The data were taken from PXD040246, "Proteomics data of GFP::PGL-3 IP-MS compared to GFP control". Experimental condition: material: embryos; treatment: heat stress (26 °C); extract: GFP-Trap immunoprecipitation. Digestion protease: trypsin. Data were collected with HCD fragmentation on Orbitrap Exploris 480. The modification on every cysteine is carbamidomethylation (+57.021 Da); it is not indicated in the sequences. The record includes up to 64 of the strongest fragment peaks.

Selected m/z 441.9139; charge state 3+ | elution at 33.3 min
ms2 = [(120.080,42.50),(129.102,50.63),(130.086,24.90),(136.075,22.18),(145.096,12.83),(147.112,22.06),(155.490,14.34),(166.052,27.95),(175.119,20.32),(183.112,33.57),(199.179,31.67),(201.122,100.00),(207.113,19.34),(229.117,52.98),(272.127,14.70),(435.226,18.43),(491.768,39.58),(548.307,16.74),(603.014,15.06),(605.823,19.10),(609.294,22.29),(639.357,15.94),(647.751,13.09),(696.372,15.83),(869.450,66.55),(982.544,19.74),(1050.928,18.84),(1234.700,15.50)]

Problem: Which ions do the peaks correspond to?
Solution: 147.112 = y1, 639.357 = y5, 869.450 = y7, 435.226 = y7 2+, 982.544 = y8, 491.768 = y8 2+, 548.307 = y9 2+, 605.823 = y10 2+, 229.117 = b2, 129.102 = y1-H2O, 130.086 = y1-NH3, 201.122 = a2

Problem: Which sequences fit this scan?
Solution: LDLLTEHQLNK [99%]